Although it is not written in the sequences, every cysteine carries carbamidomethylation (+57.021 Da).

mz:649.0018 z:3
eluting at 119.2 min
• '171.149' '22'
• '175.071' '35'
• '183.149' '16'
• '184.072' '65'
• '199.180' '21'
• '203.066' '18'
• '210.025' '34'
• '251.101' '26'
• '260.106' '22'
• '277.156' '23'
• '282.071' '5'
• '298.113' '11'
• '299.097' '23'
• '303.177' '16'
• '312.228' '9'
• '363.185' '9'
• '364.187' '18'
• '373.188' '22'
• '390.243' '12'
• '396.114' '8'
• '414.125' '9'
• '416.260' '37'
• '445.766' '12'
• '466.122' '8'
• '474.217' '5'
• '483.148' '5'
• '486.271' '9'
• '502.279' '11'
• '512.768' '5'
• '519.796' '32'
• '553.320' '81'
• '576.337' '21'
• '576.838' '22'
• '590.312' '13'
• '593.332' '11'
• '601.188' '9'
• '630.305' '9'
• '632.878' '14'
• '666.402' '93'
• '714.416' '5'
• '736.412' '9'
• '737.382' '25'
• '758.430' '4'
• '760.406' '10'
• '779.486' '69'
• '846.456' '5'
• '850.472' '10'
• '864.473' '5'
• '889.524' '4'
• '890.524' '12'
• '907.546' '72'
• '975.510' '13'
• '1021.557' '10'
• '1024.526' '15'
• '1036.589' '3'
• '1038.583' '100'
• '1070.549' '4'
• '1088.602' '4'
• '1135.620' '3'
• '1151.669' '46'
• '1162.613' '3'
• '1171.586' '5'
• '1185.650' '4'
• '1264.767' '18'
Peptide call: DSNNSYLIMQILHLQR
Certainty: 99%
Modified residues: none
Elemental formula: C84H137N25O26S
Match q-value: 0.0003
Protein's organism: Salmo salar
Observed mass: 1943.984 Da
Annotated peaks: 1038.583 y8+, 666.402 y5+, 553.320 y4+, 907.546 y7+, 779.486 y6+, 1151.669 y9+, 416.260 y3+, 175.071 a2+, 519.796 y8++, 251.101 int(SY), 299.097 b3-H2O+, 277.156 int(YL), 260.106 int(MQ), 373.188 int(IMQ), 576.838 y9++ iso1, 576.337 y9++, 364.187 int(SYL), 203.066 b2+, 303.177 y2+, 632.878 y10++, 390.243 y6++, 445.766 y7-NH3++, 890.524 y7-NH3+, 1021.557 y8-NH3+, 414.125 b4-NH3+, 486.271 int(LIMQ), 714.416 y11++
Probable second peptide in the scan: VVLVSFQTGYIFVQTDK (3+, m/z 648.69): 312.228 b3+, 363.185 y3+, 590.312 y5+, 737.382 y6+, 1070.549 y9+

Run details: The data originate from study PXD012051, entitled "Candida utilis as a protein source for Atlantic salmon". Species: Salmo salar. Atlantic salmon were fed a fishmeal control diet or diets with soybean meal and/or Candida utilis yeast to study distal intestine responses and plasma proteome changes. Plasma from four fish per diet (fishmeal, soybean meal, soybean meal plus 200 g/kg C. utilis, fishmeal plus 200 g/kg C. utilis) was sampled after 30 days of feeding and analysed by label-free proteomics. Protease: trypsin. The instrument in this experiment was Q Exactive.